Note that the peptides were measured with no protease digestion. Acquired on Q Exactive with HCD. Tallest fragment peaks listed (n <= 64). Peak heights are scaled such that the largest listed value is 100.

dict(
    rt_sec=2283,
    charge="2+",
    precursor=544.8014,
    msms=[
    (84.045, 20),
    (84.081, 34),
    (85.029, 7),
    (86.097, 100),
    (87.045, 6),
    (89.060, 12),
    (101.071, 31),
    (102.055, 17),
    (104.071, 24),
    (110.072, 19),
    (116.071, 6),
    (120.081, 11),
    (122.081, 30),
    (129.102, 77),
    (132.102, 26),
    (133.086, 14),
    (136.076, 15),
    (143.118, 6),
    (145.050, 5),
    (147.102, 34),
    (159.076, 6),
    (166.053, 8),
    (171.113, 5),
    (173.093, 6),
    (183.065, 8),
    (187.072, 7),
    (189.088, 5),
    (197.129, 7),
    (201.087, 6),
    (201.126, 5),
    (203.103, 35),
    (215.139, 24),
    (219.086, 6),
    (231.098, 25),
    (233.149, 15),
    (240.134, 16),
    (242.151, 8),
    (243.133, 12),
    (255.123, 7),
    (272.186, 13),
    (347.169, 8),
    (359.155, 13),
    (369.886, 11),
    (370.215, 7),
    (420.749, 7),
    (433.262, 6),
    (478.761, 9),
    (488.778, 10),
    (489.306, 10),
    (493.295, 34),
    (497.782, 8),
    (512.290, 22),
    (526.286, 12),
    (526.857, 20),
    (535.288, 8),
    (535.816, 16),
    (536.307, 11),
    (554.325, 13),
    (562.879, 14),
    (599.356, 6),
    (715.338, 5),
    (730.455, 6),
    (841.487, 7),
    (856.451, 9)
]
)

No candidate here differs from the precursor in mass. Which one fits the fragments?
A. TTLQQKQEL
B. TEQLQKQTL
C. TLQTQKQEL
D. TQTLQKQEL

Answer: B, TEQLQKQTL.

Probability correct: 99%
Marked peaks: Imm-L/I (86.097), a2 (203.103), Imm-K-NH3 (84.081), Imm-Q (101.071), y1 (132.102), b2 (231.098), y2-H2O (215.139), Imm-E-H2O (84.045), Imm-E (102.055), y2 (233.149), b3 (359.155), y4 (489.306), b7 (856.451), y7-H2O++ (420.749), y5-H2O (599.356)